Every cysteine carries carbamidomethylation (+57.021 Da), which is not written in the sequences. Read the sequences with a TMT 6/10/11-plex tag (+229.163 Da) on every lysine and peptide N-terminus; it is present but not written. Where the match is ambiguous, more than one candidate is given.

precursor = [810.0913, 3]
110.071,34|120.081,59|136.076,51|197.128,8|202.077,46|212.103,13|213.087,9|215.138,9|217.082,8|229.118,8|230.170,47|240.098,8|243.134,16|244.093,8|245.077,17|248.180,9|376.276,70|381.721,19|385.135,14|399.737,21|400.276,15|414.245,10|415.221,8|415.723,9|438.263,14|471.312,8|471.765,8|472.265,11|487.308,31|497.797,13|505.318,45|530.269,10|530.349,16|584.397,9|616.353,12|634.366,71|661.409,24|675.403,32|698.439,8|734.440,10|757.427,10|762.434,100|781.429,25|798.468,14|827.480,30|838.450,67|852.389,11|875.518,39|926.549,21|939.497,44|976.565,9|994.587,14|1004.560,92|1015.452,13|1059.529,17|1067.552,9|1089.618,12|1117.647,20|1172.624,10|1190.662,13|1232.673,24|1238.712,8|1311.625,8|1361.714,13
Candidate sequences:
  GISFQLEIDEQTGFEEK (99%)
Modified residues: only the fixed ones; Formula: C103[13C]8H172N22[15N]2O36; Calculated monoisotopic mass: 2427.2575 Da; Mass error: -2.2 ppm; Intensity explained: 54%; Cleavages seen: 13 of 16; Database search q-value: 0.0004; Source protein: DNA-directed RNA polymerase subunit beta' (rpoC, A0A1Z3W9B4); Cleavage: one end was not made by the enzyme
Peak annotations: 120.08 is F immonium | 215.14 is int(LE-28) | 217.08 is int(DE-28) | 229.12 is int(ID) | 230.17 is tag ion | 243.13 is int(LE) | 245.08 is int(DE) | 376.28 is y_1 | 400.28 is b_2 | 487.31 is b_3 | 505.32 is y_2 | 616.35 is y_3-18 | 734.44 is a_5 | 762.43 is b_5 | 781.43 is y_4 | 838.45 is y_5 | 875.52 is b_6 | 939.50 is y_6 | 976.57 is a_7 | 1004.56 is b_7 | 1067.55 is y_7 | 1117.65 is b_8 | 1232.67 is b_9 | 1311.63 is y_9 | 1361.71 is b_10

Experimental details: The sample was sourced from Chryseobacterium sp. P567. Experimental condition: strain: WX1; material: cells; time: 24 h; medium: doxycycline degradation medium. Proteins were digested with trypsin. Spectra from Orbitrap Exploris 480, fragmentation method HCD.